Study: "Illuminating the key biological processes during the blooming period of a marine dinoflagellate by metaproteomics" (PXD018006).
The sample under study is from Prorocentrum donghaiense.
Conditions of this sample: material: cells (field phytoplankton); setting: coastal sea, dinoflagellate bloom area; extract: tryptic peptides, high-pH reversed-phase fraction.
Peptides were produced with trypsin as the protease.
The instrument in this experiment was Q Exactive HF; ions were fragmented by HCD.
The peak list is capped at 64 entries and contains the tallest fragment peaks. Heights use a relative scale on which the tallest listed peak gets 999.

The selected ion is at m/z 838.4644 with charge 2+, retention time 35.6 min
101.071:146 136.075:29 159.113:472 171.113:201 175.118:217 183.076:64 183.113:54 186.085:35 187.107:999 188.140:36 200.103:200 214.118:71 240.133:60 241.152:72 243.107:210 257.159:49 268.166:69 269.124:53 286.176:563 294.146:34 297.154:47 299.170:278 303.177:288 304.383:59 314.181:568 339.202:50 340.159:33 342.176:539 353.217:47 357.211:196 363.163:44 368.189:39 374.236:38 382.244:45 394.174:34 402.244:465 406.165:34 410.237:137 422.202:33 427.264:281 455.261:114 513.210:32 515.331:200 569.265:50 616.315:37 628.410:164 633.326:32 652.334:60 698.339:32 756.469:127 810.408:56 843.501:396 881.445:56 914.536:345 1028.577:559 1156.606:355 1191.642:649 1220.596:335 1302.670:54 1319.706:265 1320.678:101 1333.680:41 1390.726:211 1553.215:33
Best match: SVVAQYNASQLIVQR, probability 90%
PTMs: none; Precursor mass error: +5.3 ppm; Matched intensity: 65%; Bonds covered: 13 of 14; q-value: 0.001; Precursor neutral mass: 1674.914 Da
Marked peaks: 175.118 = y1; 303.177 = y2; 402.244 = y3; 515.331 = y4; 628.410 = y5; 756.469 = y6; 843.501 = y7; 914.536 = y8; 1028.577 = y9; 1191.642 = y10; 1319.706 = y11; 1390.726 = y12; 187.107 = b2; 286.176 = b3; 357.211 = b4; 1302.670 = y11-NH3; 268.166 = b3-H2O; 339.202 = b4-H2O; 159.113 = a2; 171.113 = internal VA; 186.085 = internal NA; 200.103 = internal AQ; 299.170 = internal VAQ; 363.163 = internal AQY; 101.071 = imm Q; 136.075 = imm Y